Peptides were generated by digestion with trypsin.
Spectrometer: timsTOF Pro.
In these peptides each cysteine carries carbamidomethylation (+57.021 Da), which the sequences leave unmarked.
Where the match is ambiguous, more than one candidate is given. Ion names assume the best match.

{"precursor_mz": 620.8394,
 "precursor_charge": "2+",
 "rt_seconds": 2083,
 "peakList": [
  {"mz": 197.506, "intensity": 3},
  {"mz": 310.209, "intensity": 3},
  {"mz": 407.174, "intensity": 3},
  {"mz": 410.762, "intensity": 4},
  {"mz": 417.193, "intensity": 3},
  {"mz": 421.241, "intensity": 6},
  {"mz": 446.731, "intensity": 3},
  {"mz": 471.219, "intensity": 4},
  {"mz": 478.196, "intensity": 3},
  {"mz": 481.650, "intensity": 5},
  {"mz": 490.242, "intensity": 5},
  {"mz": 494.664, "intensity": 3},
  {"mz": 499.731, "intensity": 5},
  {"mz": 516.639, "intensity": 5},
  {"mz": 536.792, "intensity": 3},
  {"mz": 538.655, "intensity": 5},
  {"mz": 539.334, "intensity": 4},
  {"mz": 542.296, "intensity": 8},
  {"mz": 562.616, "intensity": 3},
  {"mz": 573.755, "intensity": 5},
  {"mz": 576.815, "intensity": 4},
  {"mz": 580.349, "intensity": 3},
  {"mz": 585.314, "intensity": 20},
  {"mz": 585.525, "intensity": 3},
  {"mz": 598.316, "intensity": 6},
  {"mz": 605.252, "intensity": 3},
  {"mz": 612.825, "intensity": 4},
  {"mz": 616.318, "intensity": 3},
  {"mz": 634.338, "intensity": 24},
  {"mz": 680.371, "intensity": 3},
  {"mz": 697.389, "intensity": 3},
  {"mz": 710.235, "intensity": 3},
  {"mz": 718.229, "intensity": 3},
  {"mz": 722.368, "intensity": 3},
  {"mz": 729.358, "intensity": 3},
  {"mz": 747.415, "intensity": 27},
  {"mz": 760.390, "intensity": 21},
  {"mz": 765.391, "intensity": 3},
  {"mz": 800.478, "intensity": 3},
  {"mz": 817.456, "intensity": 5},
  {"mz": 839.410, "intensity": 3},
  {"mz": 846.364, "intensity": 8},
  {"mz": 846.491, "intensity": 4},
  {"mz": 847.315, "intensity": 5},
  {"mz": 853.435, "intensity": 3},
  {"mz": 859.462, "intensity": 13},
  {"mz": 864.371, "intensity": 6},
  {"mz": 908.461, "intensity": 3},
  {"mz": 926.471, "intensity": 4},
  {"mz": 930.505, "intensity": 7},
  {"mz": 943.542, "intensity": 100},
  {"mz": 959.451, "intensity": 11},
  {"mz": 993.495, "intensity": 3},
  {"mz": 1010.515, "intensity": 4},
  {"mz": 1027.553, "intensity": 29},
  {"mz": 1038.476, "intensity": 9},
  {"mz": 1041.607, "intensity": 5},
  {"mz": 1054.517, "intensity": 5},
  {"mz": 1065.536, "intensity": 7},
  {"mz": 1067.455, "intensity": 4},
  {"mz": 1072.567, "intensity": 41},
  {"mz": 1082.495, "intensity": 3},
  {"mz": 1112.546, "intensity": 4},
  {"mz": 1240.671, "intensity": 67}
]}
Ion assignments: 310.209: internal-PVI, 536.792: y10^2, 576.815: y11-NH3^2, 585.314: y11^2, 616.318: y6-H2O, 634.338: y6, 747.415: y7, 817.456: b8-H2O, 846.491: y8, 943.542: y9, 993.495: b10, 1072.567: y10, 1240.671: prec
Assignment: APEPVIVEASTK - 99%
Precursor mass error: -5.5 ppm; Backbone bonds with an ion: 7 of 11; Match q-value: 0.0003